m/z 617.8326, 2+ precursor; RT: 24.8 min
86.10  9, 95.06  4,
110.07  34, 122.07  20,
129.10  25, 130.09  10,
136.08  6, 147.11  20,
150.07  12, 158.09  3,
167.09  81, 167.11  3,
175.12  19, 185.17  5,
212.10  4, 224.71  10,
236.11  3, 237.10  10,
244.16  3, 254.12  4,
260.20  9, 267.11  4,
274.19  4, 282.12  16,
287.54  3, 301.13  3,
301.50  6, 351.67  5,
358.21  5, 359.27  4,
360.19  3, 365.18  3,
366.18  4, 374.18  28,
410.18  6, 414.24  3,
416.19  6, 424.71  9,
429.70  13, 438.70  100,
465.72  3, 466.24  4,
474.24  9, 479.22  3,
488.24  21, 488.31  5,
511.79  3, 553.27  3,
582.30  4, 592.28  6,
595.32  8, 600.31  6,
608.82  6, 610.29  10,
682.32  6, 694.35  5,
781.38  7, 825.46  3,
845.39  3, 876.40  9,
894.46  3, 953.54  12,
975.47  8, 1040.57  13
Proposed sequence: [Carbamidomethyl]-HSGASLHEVIK
Confidence: 45%
Other contenders: H[Carbamidomethyl]SGASLHEVIK, probability 45%
From protein: Integration host factor (OGH68_06040, A0ABY6I266) | Location: 34-44
Annotation (top candidate): 438.70 b8++, 167.09 a1+, 110.07 imm. H, 374.18 b7++, 129.10 y1-H2O+, 488.24 b9++, 147.11 y1+, 282.12 b2+, 1040.57 y10+, 429.70 b8-H2O++, 953.54 y9+, 610.29 b6+, 130.09 y1-NH3+, 86.10 imm. L/I, 260.20 y2+, 876.40 b8+, 975.47 b9+, 592.28 b6-H2O+, 608.82 precursor-H2O++, 410.18 b4+, 488.31 y4+, 254.12 a2+, 582.30 a6+, 366.18 internal-HEV, 267.11 internal-HE, 359.27 y3+, 511.79 y10-H2O++, 365.18 b7-H2O++

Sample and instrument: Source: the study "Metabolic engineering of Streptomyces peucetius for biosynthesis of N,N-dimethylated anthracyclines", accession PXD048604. Species sampled: Streptomyces peucetius subsp. caesius. Enzyme used for proteolysis: trypsin. The spectra come from Q Exactive HF, and fragmentation was by HCD.